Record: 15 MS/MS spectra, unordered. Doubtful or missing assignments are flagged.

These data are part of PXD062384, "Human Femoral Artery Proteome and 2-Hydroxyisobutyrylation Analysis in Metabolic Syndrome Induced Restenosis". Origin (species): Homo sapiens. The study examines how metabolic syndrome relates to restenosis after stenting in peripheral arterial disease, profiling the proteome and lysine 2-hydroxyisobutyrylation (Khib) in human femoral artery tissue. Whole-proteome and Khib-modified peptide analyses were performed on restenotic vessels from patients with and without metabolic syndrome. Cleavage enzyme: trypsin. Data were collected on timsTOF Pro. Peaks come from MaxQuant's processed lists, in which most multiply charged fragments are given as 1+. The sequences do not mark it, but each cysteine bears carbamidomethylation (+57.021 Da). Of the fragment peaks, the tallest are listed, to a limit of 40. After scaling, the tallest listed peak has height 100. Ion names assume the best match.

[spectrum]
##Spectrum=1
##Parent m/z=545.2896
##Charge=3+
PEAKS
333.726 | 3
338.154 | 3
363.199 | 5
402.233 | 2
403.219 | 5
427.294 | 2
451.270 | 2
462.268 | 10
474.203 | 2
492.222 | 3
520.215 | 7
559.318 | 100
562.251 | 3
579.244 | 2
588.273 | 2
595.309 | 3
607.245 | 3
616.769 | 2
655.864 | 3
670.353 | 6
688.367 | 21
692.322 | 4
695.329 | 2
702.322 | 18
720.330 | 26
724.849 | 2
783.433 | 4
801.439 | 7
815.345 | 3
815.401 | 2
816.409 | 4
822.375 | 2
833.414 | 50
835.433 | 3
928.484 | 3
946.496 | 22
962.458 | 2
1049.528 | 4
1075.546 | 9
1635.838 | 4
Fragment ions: 363.199 [y(3)+], 462.268 [y(4)+], 559.318 [y(5)+], 688.367 [y(6)+], 801.439 [y(7)+], 520.215 [b(5)+], 607.245 [b(6)+], 720.330 [b(7)+], 833.414 [b(8)+], 946.496 [b(9)+], 1075.546 [b(10)+], 670.353 [y(6)-H2O+], 783.433 [y(7)-H2O+], 702.322 [b(7)-H2O+], 815.401 [b(8)-H2O+], 928.484 [b(9)-H2O+], 492.222 [a(5)+], 427.294 [int SLII]
Potential peptides:
1. EN(-nh3)GVHSLIIEPVTSR (moderate)

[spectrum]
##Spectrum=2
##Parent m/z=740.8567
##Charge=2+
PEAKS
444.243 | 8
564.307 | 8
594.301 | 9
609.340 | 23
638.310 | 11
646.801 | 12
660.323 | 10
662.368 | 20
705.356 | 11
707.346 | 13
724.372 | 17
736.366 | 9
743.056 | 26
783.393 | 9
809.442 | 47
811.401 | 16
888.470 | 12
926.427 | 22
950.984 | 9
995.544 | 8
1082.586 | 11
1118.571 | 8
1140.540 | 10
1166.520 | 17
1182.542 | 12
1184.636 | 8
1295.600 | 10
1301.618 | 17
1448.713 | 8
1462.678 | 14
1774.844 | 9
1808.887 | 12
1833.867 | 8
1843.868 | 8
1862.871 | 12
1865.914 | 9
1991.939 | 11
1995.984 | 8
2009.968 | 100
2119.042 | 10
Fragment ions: 609.340 [y(4)+], 724.372 [y(5)+], 811.401 [y(6)+], 926.427 [y(7)+], 1182.542 [y(9)+], 707.346 [y(5)-NH3+], 646.801 [y(10)-H2O++]
Potential peptides:
1. GLQQQN(deam)SDWYLK (high)
Mods: deamidation on N6 | Chemical formula: C66H97N17O22 | Species: Homo sapiens | Order not shown by the fragments: G1-Q3, W9-K12

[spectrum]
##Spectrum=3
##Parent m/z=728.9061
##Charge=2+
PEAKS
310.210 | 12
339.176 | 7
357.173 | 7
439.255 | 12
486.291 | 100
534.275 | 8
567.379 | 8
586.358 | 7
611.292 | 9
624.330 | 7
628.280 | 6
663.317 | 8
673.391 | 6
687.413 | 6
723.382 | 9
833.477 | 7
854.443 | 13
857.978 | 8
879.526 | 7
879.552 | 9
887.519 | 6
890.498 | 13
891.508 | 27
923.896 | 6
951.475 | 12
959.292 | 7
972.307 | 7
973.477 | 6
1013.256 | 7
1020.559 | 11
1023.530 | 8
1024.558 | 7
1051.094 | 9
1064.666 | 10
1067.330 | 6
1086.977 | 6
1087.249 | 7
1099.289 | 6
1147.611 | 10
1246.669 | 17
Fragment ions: 486.291 [y(4)+], 833.477 [y(7)+], 890.498 [y(8)+], 1147.611 [y(10)+], 1246.669 [y(11)+], 310.210 [b(3)+], 439.255 [b(4)+], 624.330 [b(6)+], 854.443 [b(8)-H2O+]
Potential peptides:
1. (+26)-ALVEQGFTVPEIK (high)
Mods: an acetaldehyde adduct on the N-terminus | Species: Homo sapiens | Order not shown by the fragments: A1-L2, F7-V9, P10-K13

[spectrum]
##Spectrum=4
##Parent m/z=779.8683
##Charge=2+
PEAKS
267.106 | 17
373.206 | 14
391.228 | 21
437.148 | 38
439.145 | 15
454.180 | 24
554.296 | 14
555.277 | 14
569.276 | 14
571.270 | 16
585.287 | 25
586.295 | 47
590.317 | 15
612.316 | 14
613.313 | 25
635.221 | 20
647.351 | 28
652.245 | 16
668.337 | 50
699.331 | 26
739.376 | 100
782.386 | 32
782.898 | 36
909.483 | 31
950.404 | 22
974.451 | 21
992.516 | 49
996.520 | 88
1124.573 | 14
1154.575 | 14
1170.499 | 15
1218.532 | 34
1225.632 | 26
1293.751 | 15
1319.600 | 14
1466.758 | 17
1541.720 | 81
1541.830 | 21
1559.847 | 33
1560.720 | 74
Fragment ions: 373.206 [y(3)+], 585.287 [y(5)+], 699.331 [y(6)+], 1218.532 [y(10)+], 974.451 [b(8)+], 569.276 [b(5)-H2O+]
Potential peptides:
1. QLVN(deam)MCINPDPEK (low)

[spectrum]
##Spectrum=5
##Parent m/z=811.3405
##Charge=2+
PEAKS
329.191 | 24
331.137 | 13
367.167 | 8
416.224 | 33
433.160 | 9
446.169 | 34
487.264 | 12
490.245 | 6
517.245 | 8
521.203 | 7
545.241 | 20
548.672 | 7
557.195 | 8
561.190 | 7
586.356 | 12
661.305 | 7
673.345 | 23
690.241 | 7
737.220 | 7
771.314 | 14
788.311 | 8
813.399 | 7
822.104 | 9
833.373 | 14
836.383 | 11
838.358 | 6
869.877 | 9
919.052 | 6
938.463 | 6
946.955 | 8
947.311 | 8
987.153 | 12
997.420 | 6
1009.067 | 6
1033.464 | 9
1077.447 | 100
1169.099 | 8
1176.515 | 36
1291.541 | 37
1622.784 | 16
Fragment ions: 329.191 [y(3)+], 416.224 [y(4)+], 487.264 [y(5)+], 673.345 [y(6)+], 833.373 [y(7)+], 1077.447 [y(9)+], 1176.515 [y(10)+], 1291.541 [y(11)+], 446.169 [b(4)+], 545.241 [b(5)+], 517.245 [a(5)+]
Potential peptides:
1. GCIDVN(deam)ECWASPGR (high)
Mods: deamidation on N6 | Chemical formula: C66H100N20O24S2 | Species: Homo sapiens | Order not shown by the fragments: G1-I3, N6-E7, P12-R14

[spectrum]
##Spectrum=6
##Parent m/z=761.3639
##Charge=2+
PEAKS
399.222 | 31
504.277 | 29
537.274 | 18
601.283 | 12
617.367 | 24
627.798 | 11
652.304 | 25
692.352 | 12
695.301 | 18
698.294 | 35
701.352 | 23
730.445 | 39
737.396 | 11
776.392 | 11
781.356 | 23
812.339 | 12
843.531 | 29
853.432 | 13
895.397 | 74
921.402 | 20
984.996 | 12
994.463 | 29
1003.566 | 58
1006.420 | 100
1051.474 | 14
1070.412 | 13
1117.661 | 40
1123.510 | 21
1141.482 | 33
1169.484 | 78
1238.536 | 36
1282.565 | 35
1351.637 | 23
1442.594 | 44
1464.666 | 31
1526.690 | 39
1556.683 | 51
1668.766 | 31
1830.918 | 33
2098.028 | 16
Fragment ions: 537.274 [y(4)+], 652.304 [y(5)+], 781.356 [y(6)+], 895.397 [y(7)+], 994.463 [y(8)+], 1123.510 [y(9)+], 1238.536 [y(10)+], 1351.637 [y(11)+], 399.222 [b(4)+]
Potential peptides:
1. GLIDEVNQ(deam)DFTNR (high)
Mods: deamidation on Q8 | Chemical formula: C64H100N18O25 | Species: Homo sapiens | Order not shown by the fragments: G1-L2, F10-R13

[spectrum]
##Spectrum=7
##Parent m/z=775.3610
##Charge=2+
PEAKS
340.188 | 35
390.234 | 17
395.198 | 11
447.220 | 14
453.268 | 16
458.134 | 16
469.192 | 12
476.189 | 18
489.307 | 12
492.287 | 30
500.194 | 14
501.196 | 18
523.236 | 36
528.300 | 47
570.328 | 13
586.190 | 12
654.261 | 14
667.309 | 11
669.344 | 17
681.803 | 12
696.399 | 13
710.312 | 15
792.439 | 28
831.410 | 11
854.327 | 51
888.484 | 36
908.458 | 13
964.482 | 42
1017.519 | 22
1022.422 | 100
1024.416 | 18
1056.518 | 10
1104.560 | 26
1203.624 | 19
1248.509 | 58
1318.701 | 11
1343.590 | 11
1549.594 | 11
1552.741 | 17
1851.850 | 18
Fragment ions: 528.300 [y(5)+], 696.399 [y(7)+], 500.194 [b(4)+], 854.327 [b(7)+], 476.189 [b(8)++], 1022.422 [b(9)+], 1248.509 [b(11)+], 1343.590 [b(12)-H2O+], 340.188 [int PEL], 453.268 [int PELL], 523.236 [int PPCPA]
Potential peptides:
1. THTCPPCPAPELLG (high)
Mods: only the fixed ones | Chemical formula: C66H104N18O21S2 | Order not shown by the fragments: T1-C4, P5-C7, P10-E11, L12-G14

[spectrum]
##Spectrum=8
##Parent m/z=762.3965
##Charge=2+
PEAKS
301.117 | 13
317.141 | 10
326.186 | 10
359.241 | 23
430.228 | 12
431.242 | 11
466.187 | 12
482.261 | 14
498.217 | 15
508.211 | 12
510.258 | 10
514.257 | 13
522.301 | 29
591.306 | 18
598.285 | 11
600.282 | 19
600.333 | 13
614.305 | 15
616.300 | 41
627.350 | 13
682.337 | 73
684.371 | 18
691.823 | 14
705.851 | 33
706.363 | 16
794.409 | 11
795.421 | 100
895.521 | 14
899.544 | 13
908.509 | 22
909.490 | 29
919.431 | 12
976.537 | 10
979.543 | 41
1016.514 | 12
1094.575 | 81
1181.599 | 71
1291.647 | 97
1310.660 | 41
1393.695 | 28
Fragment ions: 359.241 [y(3)+], 522.301 [y(4)+], 682.337 [y(5)+], 795.421 [y(6)+], 908.509 [y(7)+], 979.543 [y(8)+], 1094.575 [y(9)+], 1181.599 [y(10)+], 591.306 [y(10)++], 705.851 [y(12)++], 430.228 [b(4)+], 616.300 [b(6)+], 1291.647 [y(11)-H2O+], 1393.695 [y(12)-NH3+], 598.285 [b(6)-H2O+]
Potential peptides:
1. ITQSN(deam)AILCYIAR (very high)
Mods: deamidation on N5 | Chemical formula: C66H110N18O21S | Order not shown by the fragments: T2-Q3, I11-R13

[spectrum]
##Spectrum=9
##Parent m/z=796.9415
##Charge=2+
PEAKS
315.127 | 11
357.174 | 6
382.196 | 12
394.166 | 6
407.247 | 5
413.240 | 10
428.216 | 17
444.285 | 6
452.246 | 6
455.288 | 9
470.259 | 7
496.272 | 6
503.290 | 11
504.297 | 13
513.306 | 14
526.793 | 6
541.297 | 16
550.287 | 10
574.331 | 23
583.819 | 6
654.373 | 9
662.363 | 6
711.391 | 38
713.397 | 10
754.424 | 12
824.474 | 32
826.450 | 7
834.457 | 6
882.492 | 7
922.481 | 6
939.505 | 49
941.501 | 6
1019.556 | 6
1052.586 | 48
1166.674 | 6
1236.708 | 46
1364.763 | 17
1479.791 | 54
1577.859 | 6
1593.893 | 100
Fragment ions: 503.290 [y(5)+], 574.331 [y(6)+], 711.391 [y(7)+], 824.474 [y(8)+], 939.505 [y(9)+], 470.259 [y(9)++], 1052.586 [y(10)+], 526.793 [y(10)++], 1236.708 [y(12)+], 1364.763 [y(13)+], 1479.791 [y(14)+], 357.174 [b(3)+], 428.216 [b(4)+], 541.297 [b(5)+], 654.373 [b(6)+], 882.492 [b(8)+], 1019.556 [b(9)+], 922.481 [y(9)-NH3+], 513.306 [a(5)+], 413.240 [int ALLD], 455.288 [int LLDL]
Potential peptides:
1. LN(deam)QALLDLHALGSAR (high)
Mods: deamidation on N2 | Chemical formula: C69H117N21O22 | Species: Homo sapiens | Order not shown by the fragments: L11-R15

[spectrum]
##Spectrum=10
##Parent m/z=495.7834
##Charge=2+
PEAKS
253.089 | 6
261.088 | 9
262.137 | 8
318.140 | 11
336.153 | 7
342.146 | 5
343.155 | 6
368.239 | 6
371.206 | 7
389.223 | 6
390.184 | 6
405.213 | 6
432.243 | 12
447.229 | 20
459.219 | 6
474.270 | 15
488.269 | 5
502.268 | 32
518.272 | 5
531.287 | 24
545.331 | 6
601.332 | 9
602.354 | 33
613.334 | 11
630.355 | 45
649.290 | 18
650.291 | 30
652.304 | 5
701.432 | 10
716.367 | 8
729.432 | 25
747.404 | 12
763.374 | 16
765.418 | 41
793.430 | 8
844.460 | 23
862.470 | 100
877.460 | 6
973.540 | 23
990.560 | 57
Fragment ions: 545.331 [y(5)+], 602.354 [y(6)+], 765.418 [y(7)+], 862.470 [y(8)+], 389.223 [b(3)+], 729.432 [b(7)+], 844.460 [b(8)+], 747.404 [y(7)-H2O+], 371.206 [b(3)-H2O+], 613.334 [b(6)-NH3+], 990.560 [p+], 405.213 [int YGAL], 502.268 [int PYGAL], 601.332 [int PYGALV]
Potential peptides:
1. KPYGALVDK (very high)
Mods: none | Chemical formula: C46H75N11O13 | Species: Homo sapiens | Order not shown by the fragments: A5-V7

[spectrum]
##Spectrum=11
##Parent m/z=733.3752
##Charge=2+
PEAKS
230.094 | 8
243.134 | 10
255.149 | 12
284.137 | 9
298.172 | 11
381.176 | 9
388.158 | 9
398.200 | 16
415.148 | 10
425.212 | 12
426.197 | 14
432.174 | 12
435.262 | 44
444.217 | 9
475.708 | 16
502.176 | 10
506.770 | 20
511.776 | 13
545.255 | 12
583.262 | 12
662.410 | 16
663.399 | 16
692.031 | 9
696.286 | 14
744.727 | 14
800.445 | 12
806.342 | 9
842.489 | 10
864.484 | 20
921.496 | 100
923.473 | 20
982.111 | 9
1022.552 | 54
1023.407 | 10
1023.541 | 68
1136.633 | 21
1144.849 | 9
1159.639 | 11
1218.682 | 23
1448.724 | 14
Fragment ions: 662.410 [y(5)+], 864.484 [y(7)+], 921.496 [y(8)+], 1022.552 [y(9)+], 511.776 [y(9)++], 444.217 [b(5)+], 545.255 [b(6)+], 1218.682 [y(11)-H2O+], 426.197 [b(5)-H2O+]
Potential peptides:
1. GGN(deam)TLTGMALNFIR (low)

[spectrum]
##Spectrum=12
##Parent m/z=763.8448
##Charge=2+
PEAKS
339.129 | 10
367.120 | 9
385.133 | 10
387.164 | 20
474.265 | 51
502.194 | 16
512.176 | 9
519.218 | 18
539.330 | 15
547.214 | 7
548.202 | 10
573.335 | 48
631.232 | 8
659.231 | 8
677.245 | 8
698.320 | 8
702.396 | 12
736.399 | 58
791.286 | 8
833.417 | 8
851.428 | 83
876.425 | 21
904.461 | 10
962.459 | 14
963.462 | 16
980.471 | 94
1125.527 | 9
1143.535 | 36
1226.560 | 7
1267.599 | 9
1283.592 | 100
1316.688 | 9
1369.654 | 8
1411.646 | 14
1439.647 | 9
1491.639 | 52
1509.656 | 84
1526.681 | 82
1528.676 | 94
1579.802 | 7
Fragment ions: 474.265 [y(4)+], 573.335 [y(5)+], 736.399 [y(6)+], 851.428 [y(7)+], 980.471 [y(8)+], 1143.535 [y(9)+], 1226.560 [y(10)+], 1283.592 [y(11)+], 1411.646 [y(12)+], 547.214 [b(5)+], 791.286 [b(7)+], 833.417 [y(7)-H2O+], 962.459 [y(8)-H2O+], 1125.527 [y(9)-H2O+], 367.120 [b(4)-NH3+], 659.231 [b(6)-NH3+], 519.218 [a(5)+], 1526.681 [p+], 963.462 [y(8)-H2O+ M+1]
Potential peptides:
1. DQGT(-h2o)YEDYVEGLR (high)
Mods: dehydration on T4 | Chemical formula: C66H95N17O25 | Species: Homo sapiens | Order not shown by the fragments: E10-R13

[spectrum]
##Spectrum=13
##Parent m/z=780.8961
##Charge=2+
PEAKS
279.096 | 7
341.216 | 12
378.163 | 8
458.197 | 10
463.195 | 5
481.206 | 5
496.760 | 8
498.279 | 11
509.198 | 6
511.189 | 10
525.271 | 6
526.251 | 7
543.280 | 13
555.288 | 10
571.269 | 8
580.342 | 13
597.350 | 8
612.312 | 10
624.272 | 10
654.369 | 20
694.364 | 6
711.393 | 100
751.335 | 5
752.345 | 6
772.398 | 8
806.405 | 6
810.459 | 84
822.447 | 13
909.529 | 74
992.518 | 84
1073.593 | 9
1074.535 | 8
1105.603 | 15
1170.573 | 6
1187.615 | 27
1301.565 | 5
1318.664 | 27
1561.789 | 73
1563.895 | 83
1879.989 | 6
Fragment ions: 498.279 [y(4)+], 597.350 [y(5)+], 654.369 [y(6)+], 711.393 [y(7)+], 810.459 [y(8)+], 909.529 [y(9)+], 1187.615 [y(11)+], 1318.664 [y(12)+], 751.335 [b(6)+], 694.364 [y(7)-NH3+], 279.096 [int N(deam)Y]
Potential peptides:
1. LEMN(deam)YVVGGVVSHR (moderate)

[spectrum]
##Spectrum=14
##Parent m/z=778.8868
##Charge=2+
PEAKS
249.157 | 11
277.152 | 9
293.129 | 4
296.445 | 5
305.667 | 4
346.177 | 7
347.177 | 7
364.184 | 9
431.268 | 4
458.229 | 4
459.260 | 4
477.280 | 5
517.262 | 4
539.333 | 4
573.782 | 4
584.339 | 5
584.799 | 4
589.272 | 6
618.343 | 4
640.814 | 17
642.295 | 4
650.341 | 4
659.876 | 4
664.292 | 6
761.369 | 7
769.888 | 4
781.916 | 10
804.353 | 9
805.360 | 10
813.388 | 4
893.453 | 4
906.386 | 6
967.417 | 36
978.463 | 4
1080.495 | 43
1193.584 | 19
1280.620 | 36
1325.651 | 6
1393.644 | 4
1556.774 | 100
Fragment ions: 804.353 [y(7)+], 967.417 [y(8)+], 1080.495 [y(9)+], 1193.584 [y(10)+], 1280.620 [y(11)+], 640.814 [y(11)++], 277.152 [b(2)+], 364.184 [b(3)+], 477.280 [b(4)+], 346.177 [b(3)-H2O+], 459.260 [b(4)-H2O+], 1393.644 [b(12)-NH3+], 249.157 [a(2)+], 769.888 [p-H2O++], 1556.774 [p+], 805.360 [y(7)+ M+1]
Potential peptides:
1. YISLIYTNYEAGK with a sodium ion in place of a proton (+21.982 Da) (unlocalised) (low)

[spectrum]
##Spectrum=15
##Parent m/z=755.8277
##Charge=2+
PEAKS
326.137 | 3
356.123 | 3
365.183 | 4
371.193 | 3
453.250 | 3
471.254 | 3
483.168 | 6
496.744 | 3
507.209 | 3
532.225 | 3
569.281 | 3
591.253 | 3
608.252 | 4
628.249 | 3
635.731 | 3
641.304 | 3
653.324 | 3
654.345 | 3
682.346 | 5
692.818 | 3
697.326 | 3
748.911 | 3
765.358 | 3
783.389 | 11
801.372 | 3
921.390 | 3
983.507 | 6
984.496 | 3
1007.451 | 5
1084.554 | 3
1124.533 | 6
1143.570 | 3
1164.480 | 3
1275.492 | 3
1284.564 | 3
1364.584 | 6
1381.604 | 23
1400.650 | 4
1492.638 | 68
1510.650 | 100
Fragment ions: 1124.533 [y(11)+], 1284.564 [y(12)+], 1381.604 [y(13)+], 1164.480 [b(11)+], 496.744 [y(9)-H2O++], 1364.584 [y(13)-NH3+], 483.168 [b(5)-H2O+], 1275.492 [b(12)-H2O+], 1510.650 [p+]
Potential peptides:
1. EPCGGLEDAVNEAK and a sodium ion in place of a proton (+21.982 Da), position not fixed by the fragments (low)